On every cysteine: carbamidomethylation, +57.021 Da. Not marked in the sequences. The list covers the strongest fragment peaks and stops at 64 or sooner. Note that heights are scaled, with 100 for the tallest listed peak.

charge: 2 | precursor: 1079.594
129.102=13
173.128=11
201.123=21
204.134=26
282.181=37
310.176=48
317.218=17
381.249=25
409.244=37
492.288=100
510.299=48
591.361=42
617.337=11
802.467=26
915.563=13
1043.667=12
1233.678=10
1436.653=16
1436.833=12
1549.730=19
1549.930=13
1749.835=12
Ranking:
  [Gln->pyro-Glu]-QVVVTVLDYDKIGKNDAIGK - 0.90
Explained intensity: 41% | Cleavages seen: 4 of 19 | Source protein: Synaptotagmin-1 (SYT1, P21579) | Residues: 357-376 | Residues whose order the peaks leave open: Q1-V3, T5-A17, G19-K20
Peak assignments: 310.176 is b3+, 409.244 is b4+, 282.181 is a3+, 204.134 is y2+, 381.249 is a4+, 201.123 is internal VT, 317.218 is y3+, 129.102 is y1-H2O+, 173.128 is internal VT-CO

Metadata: The sample material stems from Homo sapiens. Experimental condition: clinical group: histologically normal; time: adult; material: frontal cortex; extract: basic reversed-phase peptide fractionation; method: basic reversed-phase fractionation, LTQ Orbitrap Elite; fraction: 14. Peptides were fragmented with HCD.